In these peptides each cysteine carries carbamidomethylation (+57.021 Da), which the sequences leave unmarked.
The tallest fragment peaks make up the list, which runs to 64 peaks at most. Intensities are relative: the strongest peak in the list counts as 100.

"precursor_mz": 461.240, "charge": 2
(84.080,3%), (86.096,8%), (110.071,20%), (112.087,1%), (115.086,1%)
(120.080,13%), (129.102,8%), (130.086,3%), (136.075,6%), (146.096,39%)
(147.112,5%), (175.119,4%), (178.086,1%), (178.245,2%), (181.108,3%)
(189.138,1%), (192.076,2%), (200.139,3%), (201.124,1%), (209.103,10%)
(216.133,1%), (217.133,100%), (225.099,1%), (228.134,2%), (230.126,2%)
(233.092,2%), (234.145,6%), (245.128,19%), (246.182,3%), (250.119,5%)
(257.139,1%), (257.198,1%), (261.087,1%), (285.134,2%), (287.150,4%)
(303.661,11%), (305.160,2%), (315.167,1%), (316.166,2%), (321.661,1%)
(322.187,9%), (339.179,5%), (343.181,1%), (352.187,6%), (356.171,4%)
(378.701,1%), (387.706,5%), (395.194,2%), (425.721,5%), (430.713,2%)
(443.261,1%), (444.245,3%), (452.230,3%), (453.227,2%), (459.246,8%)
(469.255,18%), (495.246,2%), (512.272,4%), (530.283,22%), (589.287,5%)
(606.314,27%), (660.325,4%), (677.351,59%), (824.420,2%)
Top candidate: [Delta:H(2)C(2)]-AFAHFRF
Assignment confidence: moderate
Measured neutral mass: 920.465 Da
Labelled peaks: y2 +RF = 322.187; y3 +F = 469.255; y4 +H = 606.314; y4^2 = 303.661; y5 +A = 677.351; y5^2 = 339.179; y6 +F = 824.420; b2 +[Delta:H(2)C(2)]-AF = 245.128; b3 +A = 316.166; b4 +H = 453.227; b6^2 +FR = 378.701; y2-17 = 305.160; y4-17 = 589.287; y5-17 = 660.325; a2 = 217.133; parent-18^2 = 452.230; int. AH-28 = 181.108; int. AH = 209.103; int. HF-28 = 257.139; int. HF = 285.134; int. FAH = 356.171; int. AHFR = 512.272; H immonium = 110.071; R-17 immonium = 112.087; F immonium = 120.080

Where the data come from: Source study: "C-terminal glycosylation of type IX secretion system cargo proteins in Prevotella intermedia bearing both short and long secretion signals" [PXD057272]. The sample was prepared from Prevotella intermedia ATCC 25611 = DSM 20706. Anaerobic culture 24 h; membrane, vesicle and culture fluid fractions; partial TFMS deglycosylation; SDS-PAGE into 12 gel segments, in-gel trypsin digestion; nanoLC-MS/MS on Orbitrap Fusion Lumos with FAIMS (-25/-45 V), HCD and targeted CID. Conditions of this sample: strain: ATCC 25611; medium: brain-heart infusion and tryptic soy broth with hemin, vitamin K and cysteine; time: 24 h growth. Cleavage enzyme: trypsin. The measurements were made on Orbitrap Fusion Lumos.